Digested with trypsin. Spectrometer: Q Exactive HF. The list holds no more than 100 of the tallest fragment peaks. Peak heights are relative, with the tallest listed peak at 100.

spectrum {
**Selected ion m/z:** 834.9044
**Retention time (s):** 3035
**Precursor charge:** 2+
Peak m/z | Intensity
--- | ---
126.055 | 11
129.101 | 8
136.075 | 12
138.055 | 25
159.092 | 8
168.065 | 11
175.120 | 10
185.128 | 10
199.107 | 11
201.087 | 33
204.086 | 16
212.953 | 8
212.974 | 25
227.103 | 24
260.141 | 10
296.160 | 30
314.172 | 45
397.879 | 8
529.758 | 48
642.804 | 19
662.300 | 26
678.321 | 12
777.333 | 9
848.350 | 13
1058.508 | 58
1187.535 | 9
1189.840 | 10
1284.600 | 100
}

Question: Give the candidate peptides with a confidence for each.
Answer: EALAPEPLADAC[+71.0371]GGGAR
Chance of being right: 99%

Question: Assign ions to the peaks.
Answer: 175.120 y1, 185.128 int(AL), 199.107 int(PE-CO), 201.087 b2, 227.103 int(PE), 296.160 b3-H2O, 314.172 b3, 529.758 y11^2, 642.804 y13^2, 662.300 y7, 678.321 y14^2, 777.333 y8, 1058.508 y11, 1187.535 y12, 1284.600 y13

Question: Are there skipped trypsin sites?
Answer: Missed cleavages: none.

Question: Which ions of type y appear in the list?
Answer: y1, y7, y8, y11, y12, y13 and y14.

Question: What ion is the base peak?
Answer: The peak at m/z 1284.600 belongs to y13, i.e. the last 13 residues (PEPLADACGGGAR), charge 1+.